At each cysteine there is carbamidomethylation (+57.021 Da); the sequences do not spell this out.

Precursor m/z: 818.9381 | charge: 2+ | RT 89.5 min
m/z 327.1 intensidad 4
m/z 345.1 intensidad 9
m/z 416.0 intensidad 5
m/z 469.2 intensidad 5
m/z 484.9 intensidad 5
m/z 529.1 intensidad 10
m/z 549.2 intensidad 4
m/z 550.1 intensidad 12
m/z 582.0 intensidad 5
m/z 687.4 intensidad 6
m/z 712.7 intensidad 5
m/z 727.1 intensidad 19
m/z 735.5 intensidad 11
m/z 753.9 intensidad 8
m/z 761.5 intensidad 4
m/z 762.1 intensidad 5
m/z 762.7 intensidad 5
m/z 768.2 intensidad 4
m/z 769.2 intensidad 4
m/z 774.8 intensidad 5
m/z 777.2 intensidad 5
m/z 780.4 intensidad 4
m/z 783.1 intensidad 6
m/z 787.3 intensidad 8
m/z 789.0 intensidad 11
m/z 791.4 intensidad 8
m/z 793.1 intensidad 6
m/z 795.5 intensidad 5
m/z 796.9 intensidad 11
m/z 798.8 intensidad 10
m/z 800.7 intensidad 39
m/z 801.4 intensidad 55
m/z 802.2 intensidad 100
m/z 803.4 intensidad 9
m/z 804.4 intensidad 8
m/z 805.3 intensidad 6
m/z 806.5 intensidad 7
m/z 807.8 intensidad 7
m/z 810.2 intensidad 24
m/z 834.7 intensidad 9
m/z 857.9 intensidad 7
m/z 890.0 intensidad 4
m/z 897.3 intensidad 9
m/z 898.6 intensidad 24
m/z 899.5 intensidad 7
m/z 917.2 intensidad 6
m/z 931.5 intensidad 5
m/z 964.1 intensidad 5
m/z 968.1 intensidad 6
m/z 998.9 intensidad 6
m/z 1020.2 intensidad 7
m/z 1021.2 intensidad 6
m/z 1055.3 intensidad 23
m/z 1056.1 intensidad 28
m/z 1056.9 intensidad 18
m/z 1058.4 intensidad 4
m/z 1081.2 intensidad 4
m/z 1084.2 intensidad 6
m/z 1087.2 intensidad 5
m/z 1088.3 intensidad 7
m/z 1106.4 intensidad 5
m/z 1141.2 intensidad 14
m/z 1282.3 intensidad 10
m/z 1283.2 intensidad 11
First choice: ALGIGGLSAEFADIFR (99%)
PTMs: none
Molecular formula: C75H117N19O22
Calculated mass: 1635.8621 Da
Mass error: -0.2 ppm
Backbone bonds with an ion: 7 of 15
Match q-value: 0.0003
Measured neutral mass: 1635.862 Da
Interpreted peaks:
m/z 327.1 intensidad 4 = a_4
m/z 345.1 intensidad 9 = ?
m/z 416.0 intensidad 5 = ?
m/z 469.2 intensidad 5 = b_6
m/z 484.9 intensidad 5 = ?
m/z 529.1 intensidad 10 = ?
m/z 549.2 intensidad 4 = ?
m/z 550.1 intensidad 12 = y_4
m/z 582.0 intensidad 5 = b_7
m/z 687.4 intensidad 6 = ?
m/z 712.7 intensidad 5 = ?
m/z 727.1 intensidad 19 = y_14²⁺
m/z 735.5 intensidad 11 = ?
m/z 753.9 intensidad 8 = ?
m/z 761.5 intensidad 4 = ?
m/z 762.1 intensidad 5 = ?
m/z 762.7 intensidad 5 = ?
m/z 768.2 intensidad 4 = y_6
m/z 769.2 intensidad 4 = ?
m/z 774.8 intensidad 5 = ?
m/z 777.2 intensidad 5 = ?
m/z 780.4 intensidad 4 = ?
m/z 783.1 intensidad 6 = ?
m/z 787.3 intensidad 8 = ?
m/z 789.0 intensidad 11 = ?
m/z 791.4 intensidad 8 = ?
m/z 793.1 intensidad 6 = ?
m/z 795.5 intensidad 5 = ?
m/z 796.9 intensidad 11 = ?
m/z 798.8 intensidad 10 = ?
m/z 800.7 intensidad 39 = ?
m/z 801.4 intensidad 55 = ?
m/z 802.2 intensidad 100 = ?
m/z 803.4 intensidad 9 = ?
m/z 804.4 intensidad 8 = ?
m/z 805.3 intensidad 6 = ?
m/z 806.5 intensidad 7 = ?
m/z 807.8 intensidad 7 = ?
m/z 810.2 intensidad 24 = ?
m/z 834.7 intensidad 9 = ?
m/z 857.9 intensidad 7 = ?
m/z 890.0 intensidad 4 = ?
m/z 897.3 intensidad 9 = y_7
m/z 898.6 intensidad 24 = ?
m/z 899.5 intensidad 7 = ?
m/z 917.2 intensidad 6 = ?
m/z 931.5 intensidad 5 = ?
m/z 964.1 intensidad 5 = ?
m/z 968.1 intensidad 6 = ?
m/z 998.9 intensidad 6 = ?
m/z 1020.2 intensidad 7 = ?
m/z 1021.2 intensidad 6 = ?
m/z 1055.3 intensidad 23 = y_9
m/z 1056.1 intensidad 28 = ?
m/z 1056.9 intensidad 18 = ?
m/z 1058.4 intensidad 4 = ?
m/z 1081.2 intensidad 4 = ?
m/z 1084.2 intensidad 6 = ?
m/z 1087.2 intensidad 5 = ?
m/z 1088.3 intensidad 7 = ?
m/z 1106.4 intensidad 5 = ?
m/z 1141.2 intensidad 14 = ?
m/z 1282.3 intensidad 10 = y_12
m/z 1283.2 intensidad 11 = ?

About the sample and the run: Protease for the digest: trypsin. The spectra were recorded with CID fragmentation. Fragment tolerance: 0.5 m/z.